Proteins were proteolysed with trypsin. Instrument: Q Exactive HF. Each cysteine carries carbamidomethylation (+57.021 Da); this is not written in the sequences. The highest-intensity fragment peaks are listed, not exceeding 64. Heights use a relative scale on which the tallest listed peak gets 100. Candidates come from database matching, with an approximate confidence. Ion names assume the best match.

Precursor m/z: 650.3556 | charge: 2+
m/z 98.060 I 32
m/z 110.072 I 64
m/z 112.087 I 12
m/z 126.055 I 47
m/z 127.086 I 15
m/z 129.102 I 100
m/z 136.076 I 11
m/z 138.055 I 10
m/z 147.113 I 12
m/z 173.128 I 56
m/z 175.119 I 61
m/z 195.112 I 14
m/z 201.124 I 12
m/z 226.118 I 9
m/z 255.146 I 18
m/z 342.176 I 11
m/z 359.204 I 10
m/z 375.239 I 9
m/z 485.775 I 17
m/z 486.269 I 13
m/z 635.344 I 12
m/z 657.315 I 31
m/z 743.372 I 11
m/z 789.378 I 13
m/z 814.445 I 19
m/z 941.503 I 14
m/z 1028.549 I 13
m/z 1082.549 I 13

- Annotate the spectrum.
  y1 = 175.119 | a2 = 173.128 | y7 = 814.445 | y2-NH3 = 255.146 | y8²⁺ = 485.775 | b8 = 941.503 | b9 = 1028.549 | b4 = 486.269 | y9-NH3 = 1082.549 | b2 = 201.124 | immonium R-NH3 = 112.087 | y3-NH3 = 342.176 | b6 = 743.372 | y3 = 359.204

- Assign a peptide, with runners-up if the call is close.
  SIERQEVVSPR, probability 99%

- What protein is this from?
  DH domain-containing protein (DPMN_124233, A0A9D4JS03), residues 592 to 602.

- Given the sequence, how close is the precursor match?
  The theoretical m/z is 650.3544, which gives an error of +1.8 ppm.